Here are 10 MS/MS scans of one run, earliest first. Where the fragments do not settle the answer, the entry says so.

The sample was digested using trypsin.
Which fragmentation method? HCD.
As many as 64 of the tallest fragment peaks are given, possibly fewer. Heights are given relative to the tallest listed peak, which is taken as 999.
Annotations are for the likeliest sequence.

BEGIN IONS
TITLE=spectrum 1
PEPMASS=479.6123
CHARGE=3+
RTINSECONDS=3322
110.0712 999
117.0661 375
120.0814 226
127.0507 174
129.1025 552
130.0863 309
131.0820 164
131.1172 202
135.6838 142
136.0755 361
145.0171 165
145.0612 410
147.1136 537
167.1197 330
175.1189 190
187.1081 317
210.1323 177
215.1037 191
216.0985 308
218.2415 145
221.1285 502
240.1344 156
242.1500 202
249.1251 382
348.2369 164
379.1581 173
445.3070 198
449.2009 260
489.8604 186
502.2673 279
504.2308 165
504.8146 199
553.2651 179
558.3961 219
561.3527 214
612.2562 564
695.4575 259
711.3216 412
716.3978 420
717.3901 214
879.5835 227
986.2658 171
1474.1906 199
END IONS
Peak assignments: 147.1136: y1 | 445.3070: y3 | 558.3961: y4 | 695.4575: y5 | 348.2369: y5++ | 879.5835: y7 | 504.8146: y8++ | 561.3527: y9++ | 145.0612: b2 | 129.1025: y1-H2O | 130.0863: y1-NH3 | 127.0507: b2-H2O | 612.2562: b7-NH3 | 117.0661: a2 | 110.0712: imm H
Suggested sequence: GSGNLEAIHIIK(+57.02)K
Certainty: 0.70
Lower-ranked matches: none in contention
Observed mass: 1435.815 Da

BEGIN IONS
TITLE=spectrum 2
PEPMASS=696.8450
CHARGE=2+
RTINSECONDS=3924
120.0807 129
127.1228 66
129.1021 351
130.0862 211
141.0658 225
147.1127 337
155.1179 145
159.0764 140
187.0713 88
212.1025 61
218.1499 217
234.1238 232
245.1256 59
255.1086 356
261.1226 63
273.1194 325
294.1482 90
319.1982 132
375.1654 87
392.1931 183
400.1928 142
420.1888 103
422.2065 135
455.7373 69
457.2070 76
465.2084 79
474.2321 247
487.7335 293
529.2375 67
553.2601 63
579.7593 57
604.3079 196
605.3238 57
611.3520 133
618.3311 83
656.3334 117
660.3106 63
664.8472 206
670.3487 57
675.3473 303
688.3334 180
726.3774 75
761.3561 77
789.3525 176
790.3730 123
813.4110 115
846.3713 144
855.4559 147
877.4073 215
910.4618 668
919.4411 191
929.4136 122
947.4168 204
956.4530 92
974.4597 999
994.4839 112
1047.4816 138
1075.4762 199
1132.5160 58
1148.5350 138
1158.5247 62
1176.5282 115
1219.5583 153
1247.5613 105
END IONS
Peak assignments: none
Suggested sequence: unknown
Observed mass: 1391.675 Da

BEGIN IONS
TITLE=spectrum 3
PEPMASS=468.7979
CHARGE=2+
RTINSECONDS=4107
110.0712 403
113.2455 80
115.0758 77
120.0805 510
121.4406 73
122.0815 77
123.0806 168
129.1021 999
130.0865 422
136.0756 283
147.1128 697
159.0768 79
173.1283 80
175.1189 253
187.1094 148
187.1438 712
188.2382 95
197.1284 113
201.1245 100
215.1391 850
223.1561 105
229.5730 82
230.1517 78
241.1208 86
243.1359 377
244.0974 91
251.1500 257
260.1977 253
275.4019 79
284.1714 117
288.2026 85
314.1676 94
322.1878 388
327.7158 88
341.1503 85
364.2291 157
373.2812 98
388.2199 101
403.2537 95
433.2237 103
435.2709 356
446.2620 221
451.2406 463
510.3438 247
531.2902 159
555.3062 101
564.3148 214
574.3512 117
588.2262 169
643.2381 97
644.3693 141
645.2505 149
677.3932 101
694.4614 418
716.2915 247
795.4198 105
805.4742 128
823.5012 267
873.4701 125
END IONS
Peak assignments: 147.1128: y1 | 260.1977: y2 | 373.2812: y3 | 510.3438: y4 | 694.4614: y6 | 823.5012: y7 | 243.1359: b2 | 314.1676: b3 | 564.3148: b5 | 677.3932: b6 | 129.1021: y1-H2O | 130.0865: y1-NH3 | 403.2537: y7-H2O++ | 215.1391: a2 | 322.1878: internal AIH | 435.2709: internal AIHI | 110.0712: imm H
Suggested sequence: LEAIHIIK
Certainty: 0.99
Lower-ranked matches: none in contention
Formula: C44H77N11O11
Error: +0.9 ppm
Observed mass: 935.581 Da
Order not shown by the fragments: none

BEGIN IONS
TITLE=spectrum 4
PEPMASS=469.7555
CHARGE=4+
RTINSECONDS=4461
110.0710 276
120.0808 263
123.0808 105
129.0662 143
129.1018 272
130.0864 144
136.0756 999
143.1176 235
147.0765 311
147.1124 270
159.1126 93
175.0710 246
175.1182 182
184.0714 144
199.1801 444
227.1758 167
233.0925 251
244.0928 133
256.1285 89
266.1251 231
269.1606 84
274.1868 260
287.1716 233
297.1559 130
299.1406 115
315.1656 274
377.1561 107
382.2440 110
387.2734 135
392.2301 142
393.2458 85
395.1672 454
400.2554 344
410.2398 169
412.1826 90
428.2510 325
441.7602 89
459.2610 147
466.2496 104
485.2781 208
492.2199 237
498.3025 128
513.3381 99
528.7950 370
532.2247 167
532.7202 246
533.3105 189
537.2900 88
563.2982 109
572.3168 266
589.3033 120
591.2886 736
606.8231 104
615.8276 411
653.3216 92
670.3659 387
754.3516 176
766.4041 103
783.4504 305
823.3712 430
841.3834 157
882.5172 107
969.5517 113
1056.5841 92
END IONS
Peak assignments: none
Suggested sequence: no peptide assigned
Observed mass: 1874.993 Da

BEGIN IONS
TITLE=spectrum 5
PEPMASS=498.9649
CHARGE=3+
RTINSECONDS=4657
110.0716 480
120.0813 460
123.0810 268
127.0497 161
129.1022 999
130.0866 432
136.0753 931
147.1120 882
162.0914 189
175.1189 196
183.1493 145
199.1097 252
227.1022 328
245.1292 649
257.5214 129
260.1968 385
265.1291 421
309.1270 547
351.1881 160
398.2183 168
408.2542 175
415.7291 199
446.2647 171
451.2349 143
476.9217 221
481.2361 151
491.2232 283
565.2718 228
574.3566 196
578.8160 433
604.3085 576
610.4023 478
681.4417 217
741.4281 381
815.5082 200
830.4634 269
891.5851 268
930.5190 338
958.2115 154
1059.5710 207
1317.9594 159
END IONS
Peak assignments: 147.1120: y1 | 260.1968: y2 | 610.4023: y5 | 681.4417: y6 | 891.5851: y8 | 265.1291: b2 | 491.2232: b4 | 604.3085: b5 | 351.1881: b6++ | 129.1022: y1-H2O | 130.0866: y1-NH3 | 110.0716: imm H
Suggested sequence: (+26.02)-HTPELPLAPRPLK
Certainty: 0.80
Lower-ranked matches: none in contention
Observed mass: 1493.873 Da

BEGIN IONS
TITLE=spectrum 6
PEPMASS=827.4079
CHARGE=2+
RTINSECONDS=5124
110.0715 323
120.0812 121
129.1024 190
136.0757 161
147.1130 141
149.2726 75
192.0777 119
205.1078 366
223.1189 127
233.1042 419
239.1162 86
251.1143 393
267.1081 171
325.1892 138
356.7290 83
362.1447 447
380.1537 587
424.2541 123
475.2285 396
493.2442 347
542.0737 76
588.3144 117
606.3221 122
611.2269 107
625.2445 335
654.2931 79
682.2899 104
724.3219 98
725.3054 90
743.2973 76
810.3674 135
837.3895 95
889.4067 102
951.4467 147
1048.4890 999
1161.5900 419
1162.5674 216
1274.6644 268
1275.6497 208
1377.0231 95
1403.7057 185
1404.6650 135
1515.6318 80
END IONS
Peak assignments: 147.1130: y1 | 625.2445: y5 | 724.3219: y6 | 837.3895: y7 | 951.4467: y8 | 1048.4890: y9 | 1161.5900: y10 | 1274.6644: y11 | 1403.7057: y12 | 251.1143: b2 | 380.1537: b3 | 493.2442: b4 | 606.3221: b5 | 129.1024: y1-H2O | 233.1042: b2-H2O | 362.1447: b3-H2O | 475.2285: b4-H2O | 588.3144: b5-H2O | 223.1189: a2 | 239.1162: internal HE-CO | 267.1081: internal HE | 325.1892: internal LPN | 424.2541: internal PNLV | 110.0715: imm H
Suggested sequence: (+42.01)-AHEILPNLVC(+57.02)C(+57.02)SAK
Certainty: 0.80
Lower-ranked matches: none in contention
Observed mass: 1652.801 Da

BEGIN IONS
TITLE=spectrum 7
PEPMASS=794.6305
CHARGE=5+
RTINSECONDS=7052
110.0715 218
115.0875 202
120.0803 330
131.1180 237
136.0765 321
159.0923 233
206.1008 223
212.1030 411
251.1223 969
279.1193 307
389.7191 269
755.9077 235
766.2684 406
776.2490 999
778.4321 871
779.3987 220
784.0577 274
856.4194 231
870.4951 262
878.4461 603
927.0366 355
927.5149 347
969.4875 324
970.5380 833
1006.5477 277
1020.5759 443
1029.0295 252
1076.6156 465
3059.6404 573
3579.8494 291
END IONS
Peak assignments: 778.4321: y6 | 389.7191: y6++ | 1006.5477: y8 | 970.5380: y17++ | 1076.6156: y19++ | 279.1193: b2 | 251.1223: a2 | 212.1030: internal NP | 110.0715: imm H | 120.0803: imm F
Suggested sequence: MFPMDSKPSLLNPTGSILVSSPLKPNPLDLPQLQHR picked at isotope +1
Certainty: 0.60
Lower-ranked matches: none in contention
Observed mass: 3968.116 Da (M+1 peak)

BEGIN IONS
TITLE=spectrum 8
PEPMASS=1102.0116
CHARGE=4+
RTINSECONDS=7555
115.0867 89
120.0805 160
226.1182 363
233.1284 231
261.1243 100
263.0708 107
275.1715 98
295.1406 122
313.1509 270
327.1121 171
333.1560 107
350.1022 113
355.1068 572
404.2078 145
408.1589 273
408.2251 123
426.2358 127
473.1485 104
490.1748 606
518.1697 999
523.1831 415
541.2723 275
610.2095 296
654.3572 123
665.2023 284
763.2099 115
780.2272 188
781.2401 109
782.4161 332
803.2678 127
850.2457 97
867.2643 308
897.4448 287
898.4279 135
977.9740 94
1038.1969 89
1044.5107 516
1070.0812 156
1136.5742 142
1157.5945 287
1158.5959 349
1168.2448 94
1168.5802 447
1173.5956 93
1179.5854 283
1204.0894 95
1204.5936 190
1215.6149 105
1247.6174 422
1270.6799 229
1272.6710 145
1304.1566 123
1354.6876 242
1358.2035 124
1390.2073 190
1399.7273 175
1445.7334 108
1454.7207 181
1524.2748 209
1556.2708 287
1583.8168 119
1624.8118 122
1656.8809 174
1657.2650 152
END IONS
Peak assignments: 275.1715: y3 | 541.2723: y5 | 654.3572: y6 | 782.4161: y7 | 897.4448: y8 | 1044.5107: y9 | 1157.5945: y10 | 1270.6799: y11 | 1399.7273: y12 | 1168.5802: y20++ | 1204.0894: y21++ | 1247.6174: y22++ | 1304.1566: y23++ | 1354.6876: y24++ | 1390.2073: y25++ | 1556.2708: y28++ | 1179.5854: y32+++ | 1136.5742: y20-CH4SO++ | 1215.6149: y22-CH4SO++ | 1358.2035: y25-CH4SO++ | 1524.2748: y28-CH4SO++ | 355.1068: b3-H2O | 518.1697: b4-H2O | 226.1182: internal PQ | 233.1284: internal PY-CO | 261.1243: internal PY | 295.1406: internal SPQ-H2O | 313.1509: internal SPQ | 333.1560: internal GFQ | 426.2358: internal PQSI | 120.0805: imm F | 1158.5959: y10 iso1 | 1204.5936: y21++ iso1
Suggested sequence: C(+57.02)N(+0.98)PYMDSPQSIGFQATISAPHM(+15.99)HAYALELLFDQLHEGAK
Certainty: 0.35
Lower-ranked matches: C(+57.02)NPYMDSPQ(+0.98)SIGFQATISAPHM(+15.99)HAYALELLFDQLHEGAK, probability 0.25; C(+57.02)NPYMDSPQSIGFQATISAPHM(+15.99)HAYALELLFDQLHEGAK picked at isotope +1, probability 0.15; C(+57.02)NPYMDSPQSIGFQ(+0.98)ATISAPHM(+15.99)HAYALELLFDQLHEGAK, probability 0.10
Observed mass: 4404.017 Da

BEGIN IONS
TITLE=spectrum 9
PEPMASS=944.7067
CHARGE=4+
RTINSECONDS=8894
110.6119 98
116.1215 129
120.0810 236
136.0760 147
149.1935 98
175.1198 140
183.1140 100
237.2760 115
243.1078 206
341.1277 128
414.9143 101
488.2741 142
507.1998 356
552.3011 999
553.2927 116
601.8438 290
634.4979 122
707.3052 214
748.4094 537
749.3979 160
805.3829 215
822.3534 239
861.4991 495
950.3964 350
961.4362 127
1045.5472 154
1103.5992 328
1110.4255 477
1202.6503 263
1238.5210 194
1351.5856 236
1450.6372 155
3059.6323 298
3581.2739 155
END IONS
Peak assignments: 175.1198: y1 | 507.1998: y4 | 707.3052: y6 | 822.3534: y7 | 950.3964: y9 | 1110.4255: y10 | 1351.5856: y12 | 1450.6372: y13 | 961.4362: y17++ | 552.3011: b4 | 748.4094: b6 | 861.4991: b7 | 488.2741: b8++ | 1103.5992: b9 | 1202.6503: b10 | 601.8438: b10++ | 243.1078: internal NQ | 120.0810: imm F | 136.0760: imm Y
Suggested sequence: (+26.02)-HLFQPVINQVVDFYQPTC(+57.02)IVLQC(+57.02)GADSLGC(+57.02)DR
Certainty: 0.35
Lower-ranked matches: none in contention
Observed mass: 3774.798 Da

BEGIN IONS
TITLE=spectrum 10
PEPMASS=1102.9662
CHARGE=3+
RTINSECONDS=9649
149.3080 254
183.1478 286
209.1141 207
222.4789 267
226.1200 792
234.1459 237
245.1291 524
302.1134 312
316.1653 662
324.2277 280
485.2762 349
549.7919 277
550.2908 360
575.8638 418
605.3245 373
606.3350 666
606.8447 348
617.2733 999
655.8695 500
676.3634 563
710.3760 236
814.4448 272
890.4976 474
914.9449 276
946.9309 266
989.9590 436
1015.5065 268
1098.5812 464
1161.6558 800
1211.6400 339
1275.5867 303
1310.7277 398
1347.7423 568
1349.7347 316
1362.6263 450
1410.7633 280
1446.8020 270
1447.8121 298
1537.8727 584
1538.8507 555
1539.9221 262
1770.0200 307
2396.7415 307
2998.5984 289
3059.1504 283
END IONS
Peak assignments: 605.3245: y5 | 676.3634: y6 | 890.4976: y8 | 1161.6558: y11 | 1347.7423: y13 | 1446.8020: y14 | 1770.0200: y17 | 1447.8121: y27++ | 485.2762: b9++ | 1098.5812: b10 | 549.7919: b10++ | 1211.6400: b11 | 606.3350: b11++ | 1310.7277: b12 | 655.8695: b12++ | 1537.8727: b14 | 226.1200: b2-NH3 | 710.3760: b7-NH3 | 324.2277: internal PLL | 550.2908: b10++ iso1
Suggested sequence: (+57.02)-KGGISNILEELVVQPLLVSVSALTLATETVR
Certainty: 0.25
Lower-ranked matches: K(+57.02)GGISNILEELVVQPLLVSVSALTLATETVR, probability 0.05
Observed mass: 3305.877 Da